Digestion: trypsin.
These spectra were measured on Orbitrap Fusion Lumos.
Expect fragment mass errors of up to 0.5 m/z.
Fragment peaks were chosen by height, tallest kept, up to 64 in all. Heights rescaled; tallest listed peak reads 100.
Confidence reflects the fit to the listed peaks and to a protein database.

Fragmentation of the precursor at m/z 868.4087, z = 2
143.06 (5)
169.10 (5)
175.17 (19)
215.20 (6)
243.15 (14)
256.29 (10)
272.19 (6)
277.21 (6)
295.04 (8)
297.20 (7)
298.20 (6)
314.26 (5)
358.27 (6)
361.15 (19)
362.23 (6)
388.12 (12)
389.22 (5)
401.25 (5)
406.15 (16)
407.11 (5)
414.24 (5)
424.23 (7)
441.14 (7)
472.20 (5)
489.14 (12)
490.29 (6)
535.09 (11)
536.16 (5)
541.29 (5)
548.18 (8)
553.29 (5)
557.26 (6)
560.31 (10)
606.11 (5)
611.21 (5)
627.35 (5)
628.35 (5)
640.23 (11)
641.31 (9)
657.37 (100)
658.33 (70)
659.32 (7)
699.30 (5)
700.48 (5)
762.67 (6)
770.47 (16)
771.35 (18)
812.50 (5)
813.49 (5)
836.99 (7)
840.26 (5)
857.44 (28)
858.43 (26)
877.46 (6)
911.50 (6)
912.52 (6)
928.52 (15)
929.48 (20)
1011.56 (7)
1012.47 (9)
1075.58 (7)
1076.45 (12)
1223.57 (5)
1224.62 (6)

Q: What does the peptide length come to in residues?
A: Residue count: 15.

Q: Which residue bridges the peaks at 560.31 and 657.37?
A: Subtraction gives 97.06, which matches the residue mass of proline (P) (97.05).

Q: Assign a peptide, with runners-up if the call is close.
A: AAIEEM(ox)M(ox)ASLPAQWR 0.99

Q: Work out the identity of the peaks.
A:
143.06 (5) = b2+
169.10 (5) = ?
175.17 (19) = y1+
215.20 (6) = ?
243.15 (14) = ?
256.29 (10) = b3+
272.19 (6) = ?
277.21 (6) = ?
295.04 (8) = ?
297.20 (7) = ?
298.20 (6) = ?
314.26 (5) = ?
358.27 (6) = ?
361.15 (19) = y2+
362.23 (6) = y2+ M+1
388.12 (12) = ?
389.22 (5) = ?
401.25 (5) = ?
406.15 (16) = ?
407.11 (5) = ?
414.24 (5) = ?
424.23 (7) = ?
441.14 (7) = ?
472.20 (5) = y3-NH3+
489.14 (12) = y3+
490.29 (6) = ?
535.09 (11) = ?
536.16 (5) = ?
541.29 (5) = ?
548.18 (8) = ?
553.29 (5) = ?
557.26 (6) = ?
560.31 (10) = y4+
606.11 (5) = ?
611.21 (5) = ?
627.35 (5) = ?
628.35 (5) = ?
640.23 (11) = ?
641.31 (9) = ?
657.37 (100) = y5+
658.33 (70) = ?
659.32 (7) = ?
699.30 (5) = ?
700.48 (5) = ?
762.67 (6) = ?
770.47 (16) = y6+
771.35 (18) = ?
812.50 (5) = ?
813.49 (5) = ?
836.99 (7) = ?
840.26 (5) = ?
857.44 (28) = y7+
858.43 (26) = ?
877.46 (6) = ?
911.50 (6) = y8-NH3+
912.52 (6) = ?
928.52 (15) = y8+
929.48 (20) = ?
1011.56 (7) = ?
1012.47 (9) = ?
1075.58 (7) = y9+
1076.45 (12) = ?
1223.57 (5) = ?
1224.62 (6) = ?

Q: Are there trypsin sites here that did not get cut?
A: Missed cleavages: none.

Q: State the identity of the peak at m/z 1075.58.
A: m/z 1075.58 is y9+: the last 9 residues (MASLPAQWR), charge 1+.

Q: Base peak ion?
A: It is y5+ at m/z 657.37: the last 5 residues (PAQWR), charge 1+.

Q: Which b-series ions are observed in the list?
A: b2 and b3.